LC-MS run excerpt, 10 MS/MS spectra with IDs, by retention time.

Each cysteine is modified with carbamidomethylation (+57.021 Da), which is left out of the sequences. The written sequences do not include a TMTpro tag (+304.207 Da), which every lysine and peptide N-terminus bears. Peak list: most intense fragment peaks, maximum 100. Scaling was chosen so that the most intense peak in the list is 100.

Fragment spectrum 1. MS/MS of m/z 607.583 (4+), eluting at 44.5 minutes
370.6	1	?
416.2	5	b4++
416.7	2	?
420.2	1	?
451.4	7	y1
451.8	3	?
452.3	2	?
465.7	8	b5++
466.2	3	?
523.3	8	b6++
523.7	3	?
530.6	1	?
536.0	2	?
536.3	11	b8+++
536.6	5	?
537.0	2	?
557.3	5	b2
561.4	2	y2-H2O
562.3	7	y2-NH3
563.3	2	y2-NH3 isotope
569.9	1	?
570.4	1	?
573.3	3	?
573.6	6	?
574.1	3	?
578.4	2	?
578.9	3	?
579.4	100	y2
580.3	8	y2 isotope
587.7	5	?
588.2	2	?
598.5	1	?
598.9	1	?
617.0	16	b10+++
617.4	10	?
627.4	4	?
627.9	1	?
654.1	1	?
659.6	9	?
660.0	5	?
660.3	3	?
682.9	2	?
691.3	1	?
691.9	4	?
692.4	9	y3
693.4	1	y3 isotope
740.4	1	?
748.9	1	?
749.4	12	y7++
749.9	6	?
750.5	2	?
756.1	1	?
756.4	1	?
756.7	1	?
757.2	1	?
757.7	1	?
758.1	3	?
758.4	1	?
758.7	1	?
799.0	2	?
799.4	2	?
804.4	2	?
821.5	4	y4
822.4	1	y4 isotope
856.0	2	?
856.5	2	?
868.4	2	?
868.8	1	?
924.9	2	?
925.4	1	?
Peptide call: DHCNVDEKEIQK, probability 99%
Mods: only the fixed ones
Calculated monoisotopic mass: 2426.3045 Da
Matched intensity: 61%
Cleavages seen: 8 of 11

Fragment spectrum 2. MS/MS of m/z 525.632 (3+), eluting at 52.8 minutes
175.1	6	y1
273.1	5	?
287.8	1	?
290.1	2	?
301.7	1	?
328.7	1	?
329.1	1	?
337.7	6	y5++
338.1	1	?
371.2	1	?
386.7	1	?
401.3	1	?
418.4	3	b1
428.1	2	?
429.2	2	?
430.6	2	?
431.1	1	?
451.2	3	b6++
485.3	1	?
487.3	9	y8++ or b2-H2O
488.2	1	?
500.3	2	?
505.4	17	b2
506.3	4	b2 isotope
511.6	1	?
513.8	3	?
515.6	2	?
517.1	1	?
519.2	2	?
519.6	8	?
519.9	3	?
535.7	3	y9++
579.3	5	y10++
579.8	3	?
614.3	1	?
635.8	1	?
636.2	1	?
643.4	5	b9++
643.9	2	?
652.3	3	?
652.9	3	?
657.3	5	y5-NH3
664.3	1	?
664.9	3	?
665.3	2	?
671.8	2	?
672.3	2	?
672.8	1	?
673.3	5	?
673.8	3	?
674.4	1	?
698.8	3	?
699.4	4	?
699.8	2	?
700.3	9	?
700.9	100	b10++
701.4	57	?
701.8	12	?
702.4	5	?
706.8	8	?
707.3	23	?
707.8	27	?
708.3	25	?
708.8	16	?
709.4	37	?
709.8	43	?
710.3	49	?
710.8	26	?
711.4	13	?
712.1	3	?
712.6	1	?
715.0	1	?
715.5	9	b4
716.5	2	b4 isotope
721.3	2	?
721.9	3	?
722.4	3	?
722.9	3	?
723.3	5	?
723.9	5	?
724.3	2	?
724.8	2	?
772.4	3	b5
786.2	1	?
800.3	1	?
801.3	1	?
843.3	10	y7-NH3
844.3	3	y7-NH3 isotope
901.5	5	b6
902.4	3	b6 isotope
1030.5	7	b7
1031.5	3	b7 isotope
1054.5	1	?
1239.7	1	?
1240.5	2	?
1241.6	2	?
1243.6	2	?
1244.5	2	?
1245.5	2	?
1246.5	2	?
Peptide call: LSPLGEEVRDR, probability 99%
Mods: only the fixed ones
Calculated monoisotopic mass: 1573.8749 Da
Matched intensity: 30%
Cleavages seen: 8 of 10

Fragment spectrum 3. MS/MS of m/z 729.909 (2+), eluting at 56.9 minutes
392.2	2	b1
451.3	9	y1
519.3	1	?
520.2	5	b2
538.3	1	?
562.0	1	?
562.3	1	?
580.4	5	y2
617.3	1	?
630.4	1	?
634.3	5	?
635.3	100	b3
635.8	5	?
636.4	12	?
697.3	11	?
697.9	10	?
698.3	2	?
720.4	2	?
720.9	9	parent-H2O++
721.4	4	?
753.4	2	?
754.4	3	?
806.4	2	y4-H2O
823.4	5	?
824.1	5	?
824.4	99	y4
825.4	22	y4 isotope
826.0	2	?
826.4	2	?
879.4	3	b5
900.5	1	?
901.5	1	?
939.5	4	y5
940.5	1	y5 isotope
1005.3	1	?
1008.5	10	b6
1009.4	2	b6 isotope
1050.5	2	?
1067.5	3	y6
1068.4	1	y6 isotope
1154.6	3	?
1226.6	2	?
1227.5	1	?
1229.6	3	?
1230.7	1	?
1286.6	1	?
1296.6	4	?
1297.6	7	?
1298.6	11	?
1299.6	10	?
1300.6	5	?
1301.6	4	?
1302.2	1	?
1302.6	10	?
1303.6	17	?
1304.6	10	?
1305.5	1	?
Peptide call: SQDPFEK, probability 95%
Mods: only the fixed ones
Calculated monoisotopic mass: 1457.8011 Da
Matched intensity: 61%
Cleavages seen: 5 of 6

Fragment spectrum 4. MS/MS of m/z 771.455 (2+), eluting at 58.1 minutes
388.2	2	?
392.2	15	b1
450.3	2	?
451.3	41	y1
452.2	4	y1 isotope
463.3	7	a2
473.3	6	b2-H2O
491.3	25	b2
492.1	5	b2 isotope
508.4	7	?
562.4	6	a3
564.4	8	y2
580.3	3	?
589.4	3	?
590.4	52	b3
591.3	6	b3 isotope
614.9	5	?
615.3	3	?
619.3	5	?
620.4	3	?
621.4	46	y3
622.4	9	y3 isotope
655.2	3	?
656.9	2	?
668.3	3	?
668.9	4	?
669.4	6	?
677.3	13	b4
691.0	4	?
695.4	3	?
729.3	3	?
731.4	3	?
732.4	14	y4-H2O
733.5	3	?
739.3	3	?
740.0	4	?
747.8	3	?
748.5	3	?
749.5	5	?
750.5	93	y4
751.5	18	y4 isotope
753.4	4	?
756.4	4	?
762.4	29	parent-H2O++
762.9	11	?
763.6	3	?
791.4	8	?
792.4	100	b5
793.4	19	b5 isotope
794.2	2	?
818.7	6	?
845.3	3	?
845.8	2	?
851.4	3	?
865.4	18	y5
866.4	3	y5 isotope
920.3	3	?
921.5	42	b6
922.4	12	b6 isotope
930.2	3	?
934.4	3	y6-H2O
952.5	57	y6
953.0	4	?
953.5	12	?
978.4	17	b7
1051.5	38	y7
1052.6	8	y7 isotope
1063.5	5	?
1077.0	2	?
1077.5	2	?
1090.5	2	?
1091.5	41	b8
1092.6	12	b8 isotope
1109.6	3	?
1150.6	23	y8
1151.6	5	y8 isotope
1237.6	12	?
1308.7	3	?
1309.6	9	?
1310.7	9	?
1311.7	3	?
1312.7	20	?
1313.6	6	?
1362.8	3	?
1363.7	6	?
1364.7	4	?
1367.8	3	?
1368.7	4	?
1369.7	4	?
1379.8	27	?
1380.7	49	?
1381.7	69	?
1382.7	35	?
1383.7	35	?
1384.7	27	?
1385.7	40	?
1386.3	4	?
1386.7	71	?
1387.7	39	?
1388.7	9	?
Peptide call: SVVSDEGLK, probability 99%
Mods: only the fixed ones
Calculated monoisotopic mass: 1540.8958 Da
Matched intensity: 55%
Cleavages seen: 8 of 8

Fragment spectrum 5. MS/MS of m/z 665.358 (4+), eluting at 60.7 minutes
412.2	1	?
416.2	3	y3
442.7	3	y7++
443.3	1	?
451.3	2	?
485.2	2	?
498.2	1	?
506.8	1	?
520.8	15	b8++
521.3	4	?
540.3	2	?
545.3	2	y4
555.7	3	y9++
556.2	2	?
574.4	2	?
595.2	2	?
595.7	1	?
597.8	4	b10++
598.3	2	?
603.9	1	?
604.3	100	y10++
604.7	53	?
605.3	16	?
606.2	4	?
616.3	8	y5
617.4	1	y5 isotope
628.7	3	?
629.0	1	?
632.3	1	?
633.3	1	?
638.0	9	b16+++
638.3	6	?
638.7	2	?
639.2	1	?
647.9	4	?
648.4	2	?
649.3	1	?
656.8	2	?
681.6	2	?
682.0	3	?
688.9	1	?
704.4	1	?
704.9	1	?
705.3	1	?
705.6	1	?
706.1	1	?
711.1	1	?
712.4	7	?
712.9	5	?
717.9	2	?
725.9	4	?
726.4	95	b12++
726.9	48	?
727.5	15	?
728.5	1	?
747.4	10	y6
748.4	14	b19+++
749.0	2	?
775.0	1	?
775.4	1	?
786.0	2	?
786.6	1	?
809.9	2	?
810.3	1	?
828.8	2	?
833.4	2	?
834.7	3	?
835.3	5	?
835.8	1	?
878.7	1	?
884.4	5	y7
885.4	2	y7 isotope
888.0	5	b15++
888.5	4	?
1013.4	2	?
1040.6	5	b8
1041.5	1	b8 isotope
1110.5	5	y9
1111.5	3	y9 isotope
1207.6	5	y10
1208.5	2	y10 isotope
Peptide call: LRPGLGAAPGQEPPEHMAELQR, probability 99%
Mods: only the fixed ones
Calculated monoisotopic mass: 2657.4032 Da
Matched intensity: 55%
Cleavages seen: 9 of 21

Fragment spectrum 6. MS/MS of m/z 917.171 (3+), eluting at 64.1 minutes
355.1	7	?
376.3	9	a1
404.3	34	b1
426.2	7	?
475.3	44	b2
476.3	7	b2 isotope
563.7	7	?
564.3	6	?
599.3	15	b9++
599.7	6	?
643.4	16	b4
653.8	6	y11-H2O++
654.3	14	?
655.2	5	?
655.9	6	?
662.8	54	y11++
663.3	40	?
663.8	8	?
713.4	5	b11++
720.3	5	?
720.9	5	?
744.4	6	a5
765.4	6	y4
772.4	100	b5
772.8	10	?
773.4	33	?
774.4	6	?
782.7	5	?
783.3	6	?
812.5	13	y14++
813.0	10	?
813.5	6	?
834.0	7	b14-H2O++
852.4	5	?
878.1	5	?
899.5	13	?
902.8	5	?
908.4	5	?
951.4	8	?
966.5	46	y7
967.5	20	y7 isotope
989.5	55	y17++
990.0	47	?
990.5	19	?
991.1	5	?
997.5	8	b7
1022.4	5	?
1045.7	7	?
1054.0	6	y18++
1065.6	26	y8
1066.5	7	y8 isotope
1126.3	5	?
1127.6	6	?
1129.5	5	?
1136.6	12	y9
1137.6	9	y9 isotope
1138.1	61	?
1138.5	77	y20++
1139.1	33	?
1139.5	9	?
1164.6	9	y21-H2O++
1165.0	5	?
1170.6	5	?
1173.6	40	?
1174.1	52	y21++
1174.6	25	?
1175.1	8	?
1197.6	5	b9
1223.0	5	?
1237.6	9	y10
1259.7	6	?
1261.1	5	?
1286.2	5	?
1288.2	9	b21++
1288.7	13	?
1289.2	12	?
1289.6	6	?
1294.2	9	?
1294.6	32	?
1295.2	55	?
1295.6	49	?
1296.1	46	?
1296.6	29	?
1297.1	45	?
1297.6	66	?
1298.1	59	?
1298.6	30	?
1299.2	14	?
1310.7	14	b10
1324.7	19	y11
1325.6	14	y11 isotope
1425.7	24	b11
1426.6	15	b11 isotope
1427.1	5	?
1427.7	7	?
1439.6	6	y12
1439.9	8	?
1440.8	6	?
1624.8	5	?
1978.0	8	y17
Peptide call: VAPAEPQEALDSTAVGGSASKR, probability 99%
Mods: only the fixed ones
Calculated monoisotopic mass: 2748.4903 Da
Matched intensity: 43%
Cleavages seen: 15 of 21

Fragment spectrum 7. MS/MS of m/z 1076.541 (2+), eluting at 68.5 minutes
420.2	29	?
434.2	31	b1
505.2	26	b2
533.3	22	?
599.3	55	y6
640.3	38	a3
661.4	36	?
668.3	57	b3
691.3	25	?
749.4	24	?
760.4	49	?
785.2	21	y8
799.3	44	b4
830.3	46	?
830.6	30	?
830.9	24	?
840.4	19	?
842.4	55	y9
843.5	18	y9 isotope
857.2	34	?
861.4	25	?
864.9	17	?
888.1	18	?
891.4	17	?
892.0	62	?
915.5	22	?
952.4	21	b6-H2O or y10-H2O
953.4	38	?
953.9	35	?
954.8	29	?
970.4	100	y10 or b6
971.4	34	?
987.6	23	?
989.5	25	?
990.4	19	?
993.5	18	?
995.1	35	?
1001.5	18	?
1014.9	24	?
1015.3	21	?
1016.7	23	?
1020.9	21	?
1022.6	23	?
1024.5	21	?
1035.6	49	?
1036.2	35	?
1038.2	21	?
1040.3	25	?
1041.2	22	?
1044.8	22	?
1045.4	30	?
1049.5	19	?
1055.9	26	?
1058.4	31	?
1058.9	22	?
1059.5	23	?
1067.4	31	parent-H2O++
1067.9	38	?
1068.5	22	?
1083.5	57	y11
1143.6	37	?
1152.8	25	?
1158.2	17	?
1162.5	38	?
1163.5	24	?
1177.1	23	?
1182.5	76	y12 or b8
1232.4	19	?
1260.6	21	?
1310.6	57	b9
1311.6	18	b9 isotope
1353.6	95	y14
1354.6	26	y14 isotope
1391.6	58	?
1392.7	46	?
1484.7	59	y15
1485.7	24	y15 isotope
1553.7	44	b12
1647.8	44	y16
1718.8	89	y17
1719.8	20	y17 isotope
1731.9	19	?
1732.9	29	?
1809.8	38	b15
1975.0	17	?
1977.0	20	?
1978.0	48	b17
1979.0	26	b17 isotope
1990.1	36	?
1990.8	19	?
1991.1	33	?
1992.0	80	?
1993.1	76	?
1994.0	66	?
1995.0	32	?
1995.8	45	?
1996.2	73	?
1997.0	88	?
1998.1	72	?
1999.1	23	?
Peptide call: EAYMGNVLQGGEGQAPAR, probability 99%
Mods: only the fixed ones
Calculated monoisotopic mass: 2151.0703 Da
Matched intensity: 34%
Cleavages seen: 10 of 17

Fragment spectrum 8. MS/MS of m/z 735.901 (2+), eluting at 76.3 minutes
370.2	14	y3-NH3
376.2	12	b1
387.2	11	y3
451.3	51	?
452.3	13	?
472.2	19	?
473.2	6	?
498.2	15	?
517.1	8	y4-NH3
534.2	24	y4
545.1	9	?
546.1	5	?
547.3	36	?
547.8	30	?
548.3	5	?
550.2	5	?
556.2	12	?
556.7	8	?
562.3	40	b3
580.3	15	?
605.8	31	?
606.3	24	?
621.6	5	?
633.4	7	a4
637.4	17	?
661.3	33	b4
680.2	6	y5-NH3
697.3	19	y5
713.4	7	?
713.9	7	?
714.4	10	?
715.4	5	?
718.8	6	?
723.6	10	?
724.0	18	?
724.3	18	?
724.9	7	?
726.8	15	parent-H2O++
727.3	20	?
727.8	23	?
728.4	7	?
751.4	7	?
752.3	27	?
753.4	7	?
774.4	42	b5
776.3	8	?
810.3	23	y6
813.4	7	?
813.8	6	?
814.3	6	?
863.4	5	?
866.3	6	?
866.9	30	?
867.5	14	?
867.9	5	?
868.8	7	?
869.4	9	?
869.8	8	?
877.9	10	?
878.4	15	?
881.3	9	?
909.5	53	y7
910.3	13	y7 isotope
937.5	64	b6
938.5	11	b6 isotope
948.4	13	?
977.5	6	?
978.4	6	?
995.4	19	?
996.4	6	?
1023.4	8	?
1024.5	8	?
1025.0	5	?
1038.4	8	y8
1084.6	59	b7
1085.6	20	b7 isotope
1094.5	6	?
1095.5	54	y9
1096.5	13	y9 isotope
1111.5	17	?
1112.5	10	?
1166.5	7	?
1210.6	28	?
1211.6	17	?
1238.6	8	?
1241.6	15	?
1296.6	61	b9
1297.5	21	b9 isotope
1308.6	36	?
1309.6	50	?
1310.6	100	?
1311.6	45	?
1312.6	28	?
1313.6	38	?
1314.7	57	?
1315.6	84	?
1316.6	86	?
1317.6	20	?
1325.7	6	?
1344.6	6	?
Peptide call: AGEVLYFPDR, probability 99%
Mods: only the fixed ones
Calculated monoisotopic mass: 1469.7839 Da
Matched intensity: 32%
Cleavages seen: 8 of 9

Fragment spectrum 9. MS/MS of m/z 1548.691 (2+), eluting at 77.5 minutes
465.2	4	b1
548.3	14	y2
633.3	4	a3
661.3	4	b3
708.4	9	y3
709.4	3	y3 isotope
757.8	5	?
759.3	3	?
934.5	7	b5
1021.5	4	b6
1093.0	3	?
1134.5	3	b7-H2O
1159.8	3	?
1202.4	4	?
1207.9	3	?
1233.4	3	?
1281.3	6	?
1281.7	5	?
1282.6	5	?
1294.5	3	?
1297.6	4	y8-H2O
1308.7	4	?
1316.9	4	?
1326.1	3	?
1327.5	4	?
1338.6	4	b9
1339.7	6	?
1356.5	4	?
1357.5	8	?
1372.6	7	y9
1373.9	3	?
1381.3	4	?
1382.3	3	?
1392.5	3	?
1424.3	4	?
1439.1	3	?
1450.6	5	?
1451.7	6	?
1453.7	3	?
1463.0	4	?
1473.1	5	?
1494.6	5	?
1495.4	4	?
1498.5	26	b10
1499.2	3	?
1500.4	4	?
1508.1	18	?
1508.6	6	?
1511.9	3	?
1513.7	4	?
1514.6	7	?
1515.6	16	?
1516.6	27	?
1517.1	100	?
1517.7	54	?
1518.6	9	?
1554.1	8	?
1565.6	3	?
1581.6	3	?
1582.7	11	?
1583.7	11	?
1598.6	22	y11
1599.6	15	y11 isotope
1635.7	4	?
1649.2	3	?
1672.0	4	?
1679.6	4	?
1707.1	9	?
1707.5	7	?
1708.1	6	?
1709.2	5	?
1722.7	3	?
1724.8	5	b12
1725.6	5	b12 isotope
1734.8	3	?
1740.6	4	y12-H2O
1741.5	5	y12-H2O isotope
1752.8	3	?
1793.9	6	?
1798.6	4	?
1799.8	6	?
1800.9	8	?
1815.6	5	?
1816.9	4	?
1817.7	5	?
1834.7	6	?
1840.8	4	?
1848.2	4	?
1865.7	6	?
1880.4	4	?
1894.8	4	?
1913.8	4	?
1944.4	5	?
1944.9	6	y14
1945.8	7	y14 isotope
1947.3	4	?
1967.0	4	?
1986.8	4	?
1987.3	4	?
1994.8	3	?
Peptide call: CPVCLSMEGCPEGTTEEM[Oxidation]CPK, probability 98%
Mods: oxidation on M18
Calculated monoisotopic mass: 3095.3698 Da
Matched intensity: 23%
Cleavages seen: 10 of 20

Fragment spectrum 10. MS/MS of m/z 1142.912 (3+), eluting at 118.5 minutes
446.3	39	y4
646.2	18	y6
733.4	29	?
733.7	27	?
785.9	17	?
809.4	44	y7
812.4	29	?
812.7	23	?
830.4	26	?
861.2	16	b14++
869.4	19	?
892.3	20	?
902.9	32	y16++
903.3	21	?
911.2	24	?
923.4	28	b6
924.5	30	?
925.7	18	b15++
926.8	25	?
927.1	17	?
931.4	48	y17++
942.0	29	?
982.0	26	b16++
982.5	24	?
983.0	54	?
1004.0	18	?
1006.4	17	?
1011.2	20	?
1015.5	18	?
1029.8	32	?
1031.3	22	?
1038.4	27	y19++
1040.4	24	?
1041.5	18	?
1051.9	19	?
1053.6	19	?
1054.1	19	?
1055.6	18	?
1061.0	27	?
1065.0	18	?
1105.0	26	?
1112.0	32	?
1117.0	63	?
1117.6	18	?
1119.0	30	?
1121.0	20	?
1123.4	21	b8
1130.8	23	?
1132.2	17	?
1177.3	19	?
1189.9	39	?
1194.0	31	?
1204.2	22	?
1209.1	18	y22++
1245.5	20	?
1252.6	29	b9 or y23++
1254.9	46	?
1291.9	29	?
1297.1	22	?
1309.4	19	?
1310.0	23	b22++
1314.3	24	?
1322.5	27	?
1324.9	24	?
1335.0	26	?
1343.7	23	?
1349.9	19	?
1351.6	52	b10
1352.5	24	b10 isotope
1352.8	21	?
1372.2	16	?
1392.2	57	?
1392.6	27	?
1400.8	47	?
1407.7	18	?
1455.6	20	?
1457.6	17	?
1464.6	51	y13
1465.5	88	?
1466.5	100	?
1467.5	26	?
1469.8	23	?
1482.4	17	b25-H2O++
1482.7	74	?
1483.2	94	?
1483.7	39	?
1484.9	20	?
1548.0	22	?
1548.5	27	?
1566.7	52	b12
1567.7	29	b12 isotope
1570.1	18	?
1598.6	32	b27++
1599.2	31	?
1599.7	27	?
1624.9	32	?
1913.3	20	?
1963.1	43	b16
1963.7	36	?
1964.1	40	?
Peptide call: GLSFDVSLEVSQGPELPNDTEVYTVDVGR, probability 90%
Mods: only the fixed ones
Calculated monoisotopic mass: 3425.7163 Da
Matched intensity: 23%
Cleavages seen: 13 of 28

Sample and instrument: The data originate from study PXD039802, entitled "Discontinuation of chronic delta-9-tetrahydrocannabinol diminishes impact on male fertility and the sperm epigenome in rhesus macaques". Organism(s): Macaca mulatta. Seminal fluid proteins digested on S-Trap micro with trypsin, labelled with TMTpro 18-plex in two plexes with pooled references; 2D reversed-phase fractionation (20 fractions), 140-min LC, Orbitrap Fusion SPS-MS3. The sample: run type: fraction series; material: seminal fluid; mixed conditions: pre-THC, moderate THC, heavy THC and post-discontinuation samples plus pooled reference. Enzymatic digestion was performed using trypsin. The measurements were made on Orbitrap Fusion. Fragments were measured at unit resolution, so match them within 0.5 m/z.